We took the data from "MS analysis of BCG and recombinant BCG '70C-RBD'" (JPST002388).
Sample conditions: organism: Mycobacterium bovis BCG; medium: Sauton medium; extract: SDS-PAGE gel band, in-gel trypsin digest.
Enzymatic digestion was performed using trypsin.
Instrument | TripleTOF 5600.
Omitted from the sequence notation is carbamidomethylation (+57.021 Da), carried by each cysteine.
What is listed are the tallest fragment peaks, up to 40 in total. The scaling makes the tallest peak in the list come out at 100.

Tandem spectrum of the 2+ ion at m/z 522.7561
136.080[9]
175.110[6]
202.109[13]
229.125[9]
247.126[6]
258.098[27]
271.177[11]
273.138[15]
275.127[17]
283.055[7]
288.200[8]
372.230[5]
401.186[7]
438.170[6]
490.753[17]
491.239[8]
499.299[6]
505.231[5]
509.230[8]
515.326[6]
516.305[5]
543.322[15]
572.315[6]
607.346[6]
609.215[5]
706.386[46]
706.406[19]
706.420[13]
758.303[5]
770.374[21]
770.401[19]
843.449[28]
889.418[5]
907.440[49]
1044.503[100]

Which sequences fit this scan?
{"HHYAM(ox)TLR": "99%"}

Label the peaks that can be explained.
247.13 [a2], 271.18 [y2-NH3], 275.13 [b2], 288.20 [y2], 372.23 [y3-NH3], 490.75 [p-CH4SO²⁺], 509.23 [b4], 543.32 [y5-CH4SO], 607.35 [y5], 706.39 [y6-CH4SO], 770.37 [y6], 843.45 [y7-CH4SO], 889.42 [y7-H2O], 907.44 [y7], 1044.50 [p]

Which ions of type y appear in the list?
y2, y5, y6 and y7.